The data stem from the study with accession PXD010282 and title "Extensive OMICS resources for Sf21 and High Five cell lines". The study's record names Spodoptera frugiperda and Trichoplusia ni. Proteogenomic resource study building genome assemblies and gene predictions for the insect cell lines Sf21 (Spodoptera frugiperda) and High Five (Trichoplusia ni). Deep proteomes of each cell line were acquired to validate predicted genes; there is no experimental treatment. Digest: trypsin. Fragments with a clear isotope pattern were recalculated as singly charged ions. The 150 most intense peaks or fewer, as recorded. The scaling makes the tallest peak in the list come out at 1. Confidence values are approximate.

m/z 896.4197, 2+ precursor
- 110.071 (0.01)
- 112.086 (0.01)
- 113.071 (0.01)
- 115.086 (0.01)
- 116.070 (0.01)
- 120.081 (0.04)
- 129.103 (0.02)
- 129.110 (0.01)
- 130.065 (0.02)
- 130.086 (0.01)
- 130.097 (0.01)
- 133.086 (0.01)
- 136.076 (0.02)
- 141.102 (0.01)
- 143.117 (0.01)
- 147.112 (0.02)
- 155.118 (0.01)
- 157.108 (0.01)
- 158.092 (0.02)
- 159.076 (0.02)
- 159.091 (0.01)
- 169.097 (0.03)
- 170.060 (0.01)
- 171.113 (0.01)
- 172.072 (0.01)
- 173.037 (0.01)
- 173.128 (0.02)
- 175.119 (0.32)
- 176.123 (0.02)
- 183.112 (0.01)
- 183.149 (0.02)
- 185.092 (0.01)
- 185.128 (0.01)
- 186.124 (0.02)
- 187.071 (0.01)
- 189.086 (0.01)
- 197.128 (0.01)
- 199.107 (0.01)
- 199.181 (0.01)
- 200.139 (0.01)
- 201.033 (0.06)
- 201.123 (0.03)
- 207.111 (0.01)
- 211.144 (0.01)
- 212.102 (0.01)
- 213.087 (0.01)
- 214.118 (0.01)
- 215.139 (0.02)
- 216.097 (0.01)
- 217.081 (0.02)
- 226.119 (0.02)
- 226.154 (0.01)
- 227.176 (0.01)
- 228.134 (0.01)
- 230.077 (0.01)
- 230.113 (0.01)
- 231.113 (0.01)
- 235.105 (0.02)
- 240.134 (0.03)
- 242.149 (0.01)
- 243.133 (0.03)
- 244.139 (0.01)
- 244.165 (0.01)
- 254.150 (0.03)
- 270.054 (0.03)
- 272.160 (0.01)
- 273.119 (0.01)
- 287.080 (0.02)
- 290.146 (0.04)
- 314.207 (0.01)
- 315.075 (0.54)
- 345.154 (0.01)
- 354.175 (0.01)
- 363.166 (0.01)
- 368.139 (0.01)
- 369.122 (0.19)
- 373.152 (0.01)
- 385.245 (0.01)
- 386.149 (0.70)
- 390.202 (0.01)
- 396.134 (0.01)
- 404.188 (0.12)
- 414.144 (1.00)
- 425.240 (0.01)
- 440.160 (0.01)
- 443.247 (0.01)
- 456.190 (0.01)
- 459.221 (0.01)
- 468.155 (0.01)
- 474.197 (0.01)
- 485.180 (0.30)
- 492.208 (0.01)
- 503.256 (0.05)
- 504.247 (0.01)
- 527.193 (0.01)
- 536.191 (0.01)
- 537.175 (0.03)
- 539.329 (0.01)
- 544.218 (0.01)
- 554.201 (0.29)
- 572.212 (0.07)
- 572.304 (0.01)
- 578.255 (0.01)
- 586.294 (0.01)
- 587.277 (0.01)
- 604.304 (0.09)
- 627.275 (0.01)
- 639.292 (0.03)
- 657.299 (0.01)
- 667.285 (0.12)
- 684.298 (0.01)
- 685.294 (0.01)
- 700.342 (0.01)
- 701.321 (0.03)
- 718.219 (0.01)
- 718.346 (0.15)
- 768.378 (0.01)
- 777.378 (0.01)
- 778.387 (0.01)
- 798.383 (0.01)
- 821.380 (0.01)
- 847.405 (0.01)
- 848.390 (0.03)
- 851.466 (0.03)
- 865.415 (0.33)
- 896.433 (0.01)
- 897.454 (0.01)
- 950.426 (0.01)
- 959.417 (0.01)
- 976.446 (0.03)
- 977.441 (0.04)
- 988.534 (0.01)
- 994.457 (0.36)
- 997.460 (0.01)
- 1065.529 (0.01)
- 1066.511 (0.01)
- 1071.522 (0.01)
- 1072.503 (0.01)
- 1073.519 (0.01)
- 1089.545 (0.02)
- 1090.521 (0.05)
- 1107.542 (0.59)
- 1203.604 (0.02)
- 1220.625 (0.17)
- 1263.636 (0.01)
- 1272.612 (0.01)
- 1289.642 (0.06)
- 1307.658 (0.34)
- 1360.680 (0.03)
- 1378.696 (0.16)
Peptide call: C(pyrocam)GNVASILEFNTVNDR
Match probability: 75%
Other contenders: other (confidence 25%)
Neutral mass: 1790.825 Da
Ions assigned: 414.14 (b4); 386.15 (a4); 1107.54 (y9); 315.08 (b3); 994.46 (y8); 1307.66 (y11); 865.42 (y7); 175.12 (y1); 485.18 (b5); 554.20 (b6-H2O); 1220.63 (y10); 1378.70 (y12); 718.35 (y6); 404.19 (y3); 667.29 (b7-H2O); 604.30 (y5); 572.21 (b6); 1289.64 (y11-H2O); 201.03 (b2); 1090.52 (y9-NH3); 503.26 (y4); 290.15 (y2); 120.08 (Imm-F); 1360.68 (y12-H2O); 243.13 (internal LE); 254.15 (internal ASI-H2O); 976.45 (y8-H2O); 201.12 (internal SI); 848.39 (y7-NH3); 701.32 (y6-NH3); 287.08 (a3); 173.13 (internal SI-CO); 158.09 (y1-NH3); 215.14 (internal LE-CO); 1203.60 (y10-NH3); 159.08 (internal AS); 186.12 (internal NV-CO); 176.12 (y1 isotope); 272.16 (internal ASI); 587.28 (y5-NH3); 199.18 (internal IL-CO); 504.25 (internal LEFN); 273.12 (y2-NH3); 112.09 (Imm-R-NH3); 345.15 (internal FNT-H2O); 847.41 (y7-H2O); 363.17 (internal FNT); 685.29 (b7); 216.10 (internal NT); 214.12 (internal NV); 798.38 (b8); 314.21 (internal SIL); 227.18 (internal IL); 586.29 (y5-H2O); 385.25 (internal ASIL); 468.16 (b5-NH3); 443.25 (internal SILE); 390.20 (internal LEF); 230.08 (internal ND); 396.13 (b4-H2O); 157.11 (y1-H2O); 544.22 (a6); 172.07 (internal GN); 171.11 (internal VA); 657.30 (a7); 700.34 (y6-H2O); 173.04 (a2); 492.21 (internal EFNT); 143.12 (internal VA-CO); 183.11 (internal SI-H2O); 244.14 (internal LE isotope)